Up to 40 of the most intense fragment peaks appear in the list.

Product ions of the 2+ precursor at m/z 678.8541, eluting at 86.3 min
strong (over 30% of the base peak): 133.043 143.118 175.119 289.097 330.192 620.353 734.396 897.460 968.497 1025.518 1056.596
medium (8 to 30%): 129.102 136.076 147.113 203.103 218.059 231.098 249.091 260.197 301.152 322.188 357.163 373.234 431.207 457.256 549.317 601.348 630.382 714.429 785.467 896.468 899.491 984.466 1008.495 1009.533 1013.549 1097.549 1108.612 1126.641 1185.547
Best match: TM[Oxidation]VLNYYAPLR
Est. probability: 90%
Backbone bonds with an ion: 4 of 10 | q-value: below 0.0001 | Order not shown by the fragments: T1-M2, N5-L10
Interpreted peaks: 175.119: y1, 896.468: y7, 1009.533: y8, 1108.612: y9, 249.091: b2, 136.076: imm(Y)
Likely interfering peptide: GLC[Carbamidomethyl]GAYNANIFR (2+, m/z 678.33): 322.188: y2, 549.317: y4, 620.353: y5, 734.396: y6, 897.460: y7, 968.497: y8, 1025.518: y9, 1185.547: y10

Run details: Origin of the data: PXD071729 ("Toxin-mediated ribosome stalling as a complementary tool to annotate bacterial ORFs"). The sample is from Mycobacterium tuberculosis H37Rv. Digestion of the proteins employed trypsin. The instrument in this experiment was Orbitrap Eclipse.